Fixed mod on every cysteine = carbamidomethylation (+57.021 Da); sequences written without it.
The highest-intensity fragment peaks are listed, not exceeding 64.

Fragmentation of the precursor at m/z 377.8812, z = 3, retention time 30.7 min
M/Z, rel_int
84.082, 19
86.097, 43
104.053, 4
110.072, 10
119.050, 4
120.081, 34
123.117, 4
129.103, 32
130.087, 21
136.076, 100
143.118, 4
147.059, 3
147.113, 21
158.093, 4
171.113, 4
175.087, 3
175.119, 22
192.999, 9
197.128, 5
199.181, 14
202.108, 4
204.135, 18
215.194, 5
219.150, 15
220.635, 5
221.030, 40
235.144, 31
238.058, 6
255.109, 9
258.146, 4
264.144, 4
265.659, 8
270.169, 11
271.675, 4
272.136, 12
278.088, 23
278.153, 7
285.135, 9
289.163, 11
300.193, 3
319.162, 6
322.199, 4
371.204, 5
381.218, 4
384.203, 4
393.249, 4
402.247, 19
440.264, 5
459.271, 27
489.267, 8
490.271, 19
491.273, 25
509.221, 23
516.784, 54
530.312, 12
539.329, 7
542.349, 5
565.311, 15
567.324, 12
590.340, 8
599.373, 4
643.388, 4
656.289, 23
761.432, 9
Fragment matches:
* 175.119 = y1
* 289.163 = y2
* 402.247 = y3
* 565.311 = y4
* 761.432 = y6
* 381.218 = y6^2+
* 459.271 = y7^2+
* 516.784 = y8^2+
* 371.204 = b3
* 567.324 = b5
* 158.093 = y1-17
* 272.136 = y2-17
* 539.329 = a5
* 490.271 = VYLN internal
* 86.097 = imm. L/I
* 136.076 = imm. Y
Peptide: VDRPVYLNR
How sure: high
Formula: C50H82N16O14 | Theoretical neutral mass: 1130.6196 Da | Error: +1.9 ppm | Intensity explained: 41% | Cleavages seen: 7 of 8 | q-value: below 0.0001 | Taxon: Ectocarpus siliculosus | Observed mass: 1130.622 Da | Order not shown by the fragments: P4-V5

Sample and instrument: The sample derives from Ectocarpus siliculosus. Conditions of this sample: strain: Ec32; material: histones from isolated nuclei; extract: acid-extracted histones, SDS-PAGE gel band, protease digest. Enzyme: trypsin. Mass spectrometer Q Exactive HF-X, fragmentation HCD.